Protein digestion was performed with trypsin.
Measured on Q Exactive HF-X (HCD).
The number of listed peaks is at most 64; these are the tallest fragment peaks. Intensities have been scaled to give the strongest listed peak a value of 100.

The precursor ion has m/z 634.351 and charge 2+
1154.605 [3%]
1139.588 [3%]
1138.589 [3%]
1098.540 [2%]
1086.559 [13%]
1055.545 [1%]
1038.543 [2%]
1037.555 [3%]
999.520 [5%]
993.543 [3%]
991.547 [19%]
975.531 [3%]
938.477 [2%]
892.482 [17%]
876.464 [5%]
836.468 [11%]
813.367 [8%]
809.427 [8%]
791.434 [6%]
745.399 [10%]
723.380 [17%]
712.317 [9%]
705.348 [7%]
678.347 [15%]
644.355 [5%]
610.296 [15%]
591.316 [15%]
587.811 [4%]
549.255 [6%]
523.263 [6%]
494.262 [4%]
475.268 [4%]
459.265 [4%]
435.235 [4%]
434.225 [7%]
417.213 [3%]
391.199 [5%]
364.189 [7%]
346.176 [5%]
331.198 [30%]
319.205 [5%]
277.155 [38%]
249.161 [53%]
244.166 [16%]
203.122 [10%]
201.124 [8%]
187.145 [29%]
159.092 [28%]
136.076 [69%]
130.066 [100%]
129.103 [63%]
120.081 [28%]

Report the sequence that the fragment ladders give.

Since the precursor at m/z 634.351 has charge 2+, its neutral mass is 1266.687 Da.

For the y series, read from the C-terminus and start from water plus a proton (19.018):
y(n) 331.198: +312.180 = an open gap
y(n) 494.262: +163.064 = Y
y(n) 591.316: +97.054 = P
y(n) 678.347: +87.031 = S
y(n) 791.434: +113.087 = L/I
y(n) 892.482: +101.048 = T
y(n) 991.547: +99.065 = V
y(n) 1154.605: +163.058 = Y
Step from the final y ion to the whole peptide (MH+): 113.09 = L/I

These singly charged ions give only part of the sequence: LYVTLSPY[312.180 Da]. Leu and Ile weigh the same, so both are written L.

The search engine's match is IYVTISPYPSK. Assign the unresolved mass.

PSK accounts for the 312.180 gap (calc. 312.180).
The peptide's calculated mass is 1266.686 Da.

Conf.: 99%
Explained peaks: y3 +PSK 331.198, y4 +Y 494.262, y5 +P 591.316, y6 +S 678.347, y7 +I 791.434, y8 +T 892.482, y9 +V 991.547, y10 +Y 1154.605, b2 +IY 277.155, y1-18 129.103, b4-18 459.265, a2 249.161, internal YVT-18 346.176, internal YVT 364.189, imm(Y) 136.076